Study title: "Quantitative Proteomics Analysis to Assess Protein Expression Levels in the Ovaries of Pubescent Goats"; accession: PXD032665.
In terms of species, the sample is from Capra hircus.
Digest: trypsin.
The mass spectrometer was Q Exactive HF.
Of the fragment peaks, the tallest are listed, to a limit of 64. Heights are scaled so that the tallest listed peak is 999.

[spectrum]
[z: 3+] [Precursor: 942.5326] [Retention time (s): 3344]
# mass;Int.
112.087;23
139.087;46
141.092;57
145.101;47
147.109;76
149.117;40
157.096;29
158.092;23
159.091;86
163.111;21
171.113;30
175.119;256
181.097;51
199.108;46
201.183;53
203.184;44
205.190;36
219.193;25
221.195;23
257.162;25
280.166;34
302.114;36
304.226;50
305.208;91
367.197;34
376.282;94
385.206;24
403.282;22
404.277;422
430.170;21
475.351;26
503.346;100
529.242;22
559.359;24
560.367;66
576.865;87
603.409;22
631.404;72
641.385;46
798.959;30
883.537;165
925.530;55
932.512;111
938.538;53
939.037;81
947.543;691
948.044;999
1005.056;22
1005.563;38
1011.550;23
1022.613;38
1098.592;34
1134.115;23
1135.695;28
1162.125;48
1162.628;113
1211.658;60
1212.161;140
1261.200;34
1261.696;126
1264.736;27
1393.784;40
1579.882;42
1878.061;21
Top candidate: (+304.21)-VVGAWDPTVSVEEIRPQVTALVR (confident)
Mods: an iTRAQ 8-plex tag on the N-terminus
Theoretical neutral mass: 2824.5754 Da
Intensity explained: 82%
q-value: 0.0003
Protein: Glutathione peroxidase (GPX7, A0A452G0M7)
Protein positions: 154-176
Precursor neutral mass: 2824.576 Da
Residues the ladder does not order: P7-V9, S10-E12, I14-R15, P16-V18, T19-V22
Fragment ions: 175.119 [y1], 559.359 [y5], 883.537 [y8], 576.865 [y10^2], 641.385 [y11^2], 798.959 [y14^2], 947.543 [y17^2], 1005.056 [y18^2], 1162.125 [y21^2], 1211.658 [y22^2], 404.277 [b1], 503.346 [b2], 560.367 [b3], 631.404 [b4], 932.512 [b6], 1134.115 [b18^2], 158.092 [y1-17], 257.162 [y2-17], 1022.613 [y9-17], 1135.695 [y10-17], 1264.736 [y11-17], 1393.784 [y12-17], 1579.882 [y14-17], 938.538 [y17-18^2], 939.037 [y17-17^2], 1011.550 [b7-18], 376.282 [a1], 475.351 [a2], 603.409 [a4], 157.096 [int. VG], 171.113 [int. PT-28], 181.097 [int. PT-18], 199.108 [int. PT], 302.114 [int. WD], 385.206 [int. PTVS], 430.170 [int. GAWD], 112.087 [immonium R-17], 159.091 [immonium W], 948.044 [y17^2+i], 1005.563 [y18^2+i], 1162.628 [y21^2+i], 1212.161 [y22^2+i]